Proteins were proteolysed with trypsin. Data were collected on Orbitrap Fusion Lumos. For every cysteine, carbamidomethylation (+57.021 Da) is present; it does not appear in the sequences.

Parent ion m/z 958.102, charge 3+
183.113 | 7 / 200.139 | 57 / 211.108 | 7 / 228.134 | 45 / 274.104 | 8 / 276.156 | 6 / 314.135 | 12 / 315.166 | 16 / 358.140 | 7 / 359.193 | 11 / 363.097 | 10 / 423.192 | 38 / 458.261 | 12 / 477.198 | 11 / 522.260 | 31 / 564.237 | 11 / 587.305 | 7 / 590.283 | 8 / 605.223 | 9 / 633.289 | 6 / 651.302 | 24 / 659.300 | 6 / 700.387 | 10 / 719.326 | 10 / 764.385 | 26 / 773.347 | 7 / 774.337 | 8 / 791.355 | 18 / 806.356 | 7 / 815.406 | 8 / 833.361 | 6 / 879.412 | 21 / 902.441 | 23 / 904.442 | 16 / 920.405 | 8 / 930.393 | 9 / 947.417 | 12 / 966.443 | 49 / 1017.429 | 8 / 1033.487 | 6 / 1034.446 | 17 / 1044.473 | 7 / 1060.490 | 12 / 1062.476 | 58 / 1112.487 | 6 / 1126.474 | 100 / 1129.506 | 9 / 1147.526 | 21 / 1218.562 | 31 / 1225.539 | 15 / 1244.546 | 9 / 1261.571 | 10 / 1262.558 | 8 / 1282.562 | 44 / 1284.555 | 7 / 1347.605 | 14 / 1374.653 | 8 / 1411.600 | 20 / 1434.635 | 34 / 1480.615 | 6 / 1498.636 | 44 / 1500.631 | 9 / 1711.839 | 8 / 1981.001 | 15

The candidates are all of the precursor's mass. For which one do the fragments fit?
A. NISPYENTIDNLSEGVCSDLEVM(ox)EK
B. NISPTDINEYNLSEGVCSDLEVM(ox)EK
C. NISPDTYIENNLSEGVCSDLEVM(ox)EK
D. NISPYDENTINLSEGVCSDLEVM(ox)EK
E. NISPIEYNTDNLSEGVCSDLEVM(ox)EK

Option C: NISPDTYIENNLSEGVCSDLEVM(ox)EK.

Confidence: very high, 99%
Peaks accounted for: a2 at 200.139 | b2-NH3 at 211.108 | b2 at 228.134 | internal SEG at 274.104 | y2 at 276.156 | internal PDT at 314.135 | b3 at 315.166 | y3-CH4SO at 359.193 | internal CSD at 363.097 | y3 at 423.192 | y4-CH4SO at 458.261 | internal PDTY at 477.198 | y4 at 522.260 | y5-CH4SO at 587.305 | internal PDTYI at 590.283 | y5-H2O at 633.289 | y5 at 651.302 | y6-CH4SO at 700.387 | internal PDTYIE at 719.326 | y6 at 764.385 | b7-H2O at 773.347 | b7-NH3 at 774.337 | b7 at 791.355 | y14^2 at 806.356 | y7 at 879.412 | y8-CH4SO at 902.441 | b8 at 904.442 | y16^2 at 920.405 | y8 at 966.443 | b9 at 1033.487 | y9-CH4SO at 1062.476 | y9 at 1126.474 | b10-H2O at 1129.506 | b10 at 1147.526 | y11-CH4SO at 1218.562 | y10 at 1225.539 | b11-NH3 at 1244.546 | b11 at 1261.571 | y11 at 1282.562 | y12-CH4SO at 1347.605 | b12 at 1374.653 | y12 at 1411.600 | y13-CH4SO at 1434.635 | y13-H2O at 1480.615 | y13 at 1498.636